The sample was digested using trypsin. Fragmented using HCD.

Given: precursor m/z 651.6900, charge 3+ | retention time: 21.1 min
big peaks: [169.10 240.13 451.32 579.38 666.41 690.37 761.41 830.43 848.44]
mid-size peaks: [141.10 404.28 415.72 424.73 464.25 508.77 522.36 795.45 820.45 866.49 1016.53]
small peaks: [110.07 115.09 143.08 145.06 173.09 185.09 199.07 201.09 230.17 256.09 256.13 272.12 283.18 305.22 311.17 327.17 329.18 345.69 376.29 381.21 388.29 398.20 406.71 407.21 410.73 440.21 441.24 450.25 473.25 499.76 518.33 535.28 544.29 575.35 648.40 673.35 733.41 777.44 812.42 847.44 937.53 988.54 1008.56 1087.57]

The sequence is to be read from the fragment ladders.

A neutral mass of 1952.048 Da follows from the precursor at m/z 651.6900 with charge 3+.

Beginning at water plus a proton (19.018), read the y ions from the C-terminus:
y1 451.32: +432.30 = K(+304.21)
y2 522.36: +71.04 = A
y3 579.38: +57.02 = G
y4 666.41: +87.03 = S
y5 795.45: +129.04 = E
y6 866.49: +71.04 = A
y7 937.53: +71.04 = A
y8 1008.56: +71.03 = A
The gap from the last y ion to the whole peptide (MH+) is 944.50, which corresponds to a gap, not read here

We read the b series from the N-terminus, starting from a proton (1.007):
b1 404.28: +403.27 = V with the terminal +304.21
b2 518.33: +114.05 = N
b3 575.35: +57.02 = G
b4 690.37: +115.02 = D
b5 761.41: +71.04 = A
b6 848.44: +87.03 = S
b8 1016.53: +168.09 = a gap that fits A + P (order open)
b9 1087.57: +71.04 = A

From b 848.44, y 1008.56 and the neutral mass: 97.06 = P

We match the spectrum to [+304.2071]-VNGDASPAAAESGAK[+304.2071], calculated mass 1952.046 Da.

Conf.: confident, 99%
Peak annotations:
| m/z | ion |
|---|---|
| 451.32 | y1 |
| 522.36 | y2 |
| 579.38 | y3 |
| 666.41 | y4 |
| 795.45 | y5 |
| 866.49 | y6 |
| 937.53 | y7 |
| 1008.56 | y8 |
| 404.28 | b1 |
| 518.33 | b2 |
| 575.35 | b3 |
| 690.37 | b4 |
| 761.41 | b5 |
| 848.44 | b6 |
| 1016.53 | b8 |
| 1087.57 | b9 |
| 648.40 | y4-H2O |
| 777.44 | y5-H2O |
| 673.35 | b4-NH3 |
| 830.43 | b6-H2O |
| 376.29 | a1 |
| 733.41 | a5 |
| 820.45 | a6 |
| 988.54 | a8 |
| 115.09 | internal-AA-CO |
| 141.10 | internal-PA-CO |
| 143.08 | internal-AA |
| 145.06 | internal-SG |
| 169.10 | internal-PA |
| 173.09 | internal-AE-CO |
| 185.09 | internal-SP |
| 201.09 | internal-AE |
| 240.13 | internal-PAA |
| 256.13 | internal-ASP |
| 272.12 | internal-AAE |
| 311.17 | internal-PAAA |
| 327.17 | internal-ASPA |
| 440.21 | internal-PAAAE |
| 305.22 | whole tag |